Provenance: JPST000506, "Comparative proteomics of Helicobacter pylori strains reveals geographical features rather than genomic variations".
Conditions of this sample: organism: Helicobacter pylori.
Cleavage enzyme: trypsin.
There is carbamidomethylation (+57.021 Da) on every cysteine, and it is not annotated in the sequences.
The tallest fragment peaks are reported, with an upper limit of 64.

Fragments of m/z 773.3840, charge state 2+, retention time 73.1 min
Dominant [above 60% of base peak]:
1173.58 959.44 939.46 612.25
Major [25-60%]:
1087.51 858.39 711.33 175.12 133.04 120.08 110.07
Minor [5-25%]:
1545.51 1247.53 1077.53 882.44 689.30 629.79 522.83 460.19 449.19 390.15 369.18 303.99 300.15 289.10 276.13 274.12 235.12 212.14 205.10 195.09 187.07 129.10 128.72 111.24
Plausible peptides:
1. FGAPPHGGFAIGFDR [high]
Calculated mass: 1544.7524 Da
Mass error: +0.6 ppm
Bonds covered: 6 of 14
Protein match: Aspartate--tRNA(Asp/Asn) ligase (aspS, P56459)
Residues: 515-529
Species: Helicobacter pylori
Fragment matches: 110.07 H immonium | 120.08 F immonium | 175.12 y1 | 195.09 internal HG | 205.10 b2 | 235.12 internal PH | 276.13 b3 | 882.44 y8 | 939.46 b10 | 1173.58 y11